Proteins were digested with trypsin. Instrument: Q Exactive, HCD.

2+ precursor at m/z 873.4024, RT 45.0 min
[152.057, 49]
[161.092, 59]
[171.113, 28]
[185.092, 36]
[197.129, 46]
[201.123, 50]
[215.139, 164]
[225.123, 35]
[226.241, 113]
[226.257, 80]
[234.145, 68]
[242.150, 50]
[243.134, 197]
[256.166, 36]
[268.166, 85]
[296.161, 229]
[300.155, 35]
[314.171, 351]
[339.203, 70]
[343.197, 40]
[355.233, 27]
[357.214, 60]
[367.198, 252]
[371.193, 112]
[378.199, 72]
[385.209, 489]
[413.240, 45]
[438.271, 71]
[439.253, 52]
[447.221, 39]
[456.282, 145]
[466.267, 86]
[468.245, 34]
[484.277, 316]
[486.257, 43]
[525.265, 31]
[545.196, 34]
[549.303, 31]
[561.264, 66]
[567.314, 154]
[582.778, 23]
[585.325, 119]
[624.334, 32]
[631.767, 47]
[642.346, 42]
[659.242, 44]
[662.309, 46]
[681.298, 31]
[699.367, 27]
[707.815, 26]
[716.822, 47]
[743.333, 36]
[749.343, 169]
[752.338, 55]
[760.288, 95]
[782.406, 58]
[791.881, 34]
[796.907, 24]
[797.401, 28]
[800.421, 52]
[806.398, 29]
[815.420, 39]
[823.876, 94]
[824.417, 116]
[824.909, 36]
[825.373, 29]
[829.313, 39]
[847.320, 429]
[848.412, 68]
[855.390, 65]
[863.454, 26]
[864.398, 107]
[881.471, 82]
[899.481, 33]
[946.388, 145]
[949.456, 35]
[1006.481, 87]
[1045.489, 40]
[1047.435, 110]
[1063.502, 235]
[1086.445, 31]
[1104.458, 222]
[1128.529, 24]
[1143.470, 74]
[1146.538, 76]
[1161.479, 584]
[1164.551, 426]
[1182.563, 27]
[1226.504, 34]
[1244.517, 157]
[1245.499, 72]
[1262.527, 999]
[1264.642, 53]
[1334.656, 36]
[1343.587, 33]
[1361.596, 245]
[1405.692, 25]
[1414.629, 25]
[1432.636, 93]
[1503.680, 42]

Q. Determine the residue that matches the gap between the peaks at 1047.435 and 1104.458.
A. The gap equals 57.023 and corresponds to glycine (G), which has a residue mass of 57.021.

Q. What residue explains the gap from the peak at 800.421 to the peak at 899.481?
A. The observed gap, 99.060, agrees with the residue mass of valine (V), 99.068.

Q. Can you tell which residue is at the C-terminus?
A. Lysine, symbol K.

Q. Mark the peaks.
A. 171.113 [internal-AV], 201.123 [internal-VT], 215.139 [a2], 225.123 [b2-H2O], 234.145 [y2], 242.150 [internal-AAV], 243.134 [b2], 256.166 [internal-LAA], 296.161 [b3-H2O], 314.171 [b3], 343.197 [internal-AAVT], 355.233 [internal-LAAV], 357.214 [a4], 367.198 [b4-H2O], 378.199 [y4], 385.209 [b4], 447.221 [y5-H3PO4], 456.282 [a5], 466.267 [b5-H2O], 484.277 [b5], 545.196 [y5], 561.264 [y6-H3PO4], 567.314 [b6-H2O], 582.778 [y13-H3PO4 2+], 585.325 [b6], 624.334 [b7-H2O], 631.767 [y13 2+], 642.346 [b7], 659.242 [y6], 662.309 [y7-H3PO4], 681.298 [y14 2+], 699.367 [b8], 707.815 [y15-H2O 2+], 716.822 [y15 2+], 743.333 [y16-H2O 2+], 749.343 [y8-H3PO4], 752.338 [y16 2+], 760.288 [y7], 782.406 [b9-H2O], 800.421 [b9], 824.417 [precursor-H3PO4 2+], 829.313 [y8-H2O], 847.320 [y8], 848.412 [y9-H3PO4], 864.398 [precursor-H2O 2+], 881.471 [b10-H2O], 899.481 [b10], 946.388 [y9], 949.456 [y10-H3PO4], 1006.481 [y11-H3PO4], 1047.435 [y10], 1063.502 [y12-H3PO4], 1086.445 [y11-H2O], 1104.458 [y11], 1143.470 [y12-H2O], 1161.479 [y12], 1164.551 [y13-H3PO4], 1244.517 [y13-H2O], 1245.499 [y13-NH3], 1262.527 [y13], 1334.656 [y15-H3PO4], 1343.587 [y14-H2O], 1361.596 [y14], 1405.692 [y16-H3PO4], 1414.629 [y15-H2O], 1432.636 [y15], 1503.680 [y16]

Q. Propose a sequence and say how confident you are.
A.
* ELAAVTGGTVSTNS(ph)GSSK (prob. 0.90)
* ELAAVTGGTVSTNSGS(ph)SK (prob. 0.10)

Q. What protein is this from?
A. AT-hook motif nuclear-localized protein 14 (AHL14, A1L4X7), residues 140 to 157; number of other genes with the same peptide: 1.

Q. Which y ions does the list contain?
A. y2, y4, y5, y6, y7, y8, y9, y10, y11, y12, y13, y14, y15 and y16.